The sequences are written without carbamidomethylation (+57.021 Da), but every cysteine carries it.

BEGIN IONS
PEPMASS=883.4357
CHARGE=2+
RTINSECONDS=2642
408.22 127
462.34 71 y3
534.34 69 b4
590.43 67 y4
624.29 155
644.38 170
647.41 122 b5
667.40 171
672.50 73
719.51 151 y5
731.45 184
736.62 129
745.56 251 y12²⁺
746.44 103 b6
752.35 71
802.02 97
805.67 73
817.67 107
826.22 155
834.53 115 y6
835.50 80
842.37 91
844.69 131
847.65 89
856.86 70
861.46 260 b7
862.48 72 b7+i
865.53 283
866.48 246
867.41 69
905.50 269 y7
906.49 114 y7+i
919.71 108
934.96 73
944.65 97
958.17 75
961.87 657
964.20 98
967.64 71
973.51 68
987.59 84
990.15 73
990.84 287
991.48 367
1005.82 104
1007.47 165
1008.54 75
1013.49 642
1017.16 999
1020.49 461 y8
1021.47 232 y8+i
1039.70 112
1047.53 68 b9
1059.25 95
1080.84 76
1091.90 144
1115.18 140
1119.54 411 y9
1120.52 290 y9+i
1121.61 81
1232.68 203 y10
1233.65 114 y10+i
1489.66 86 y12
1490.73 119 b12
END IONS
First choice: YIEQLVDADEKWEK
Confidence: very high, 99%
Modifications: none
Calculated monoisotopic mass: 1764.8570 Da
Mass error: -0.1 ppm
Matched intensity: 33%
Bond coverage: 10 of 13
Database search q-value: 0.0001
Stretches of unproven order: Y1-I2, E3-Q4, E13-K14

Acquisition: Sample organism: Chlamydomonas reinhardtii. The sample: run type: fraction series; material: whole cells; fraction: 50. Protease used: trypsin. Precursors were fragmented using CID. Fragments were measured at unit resolution, so match them within 0.5 m/z.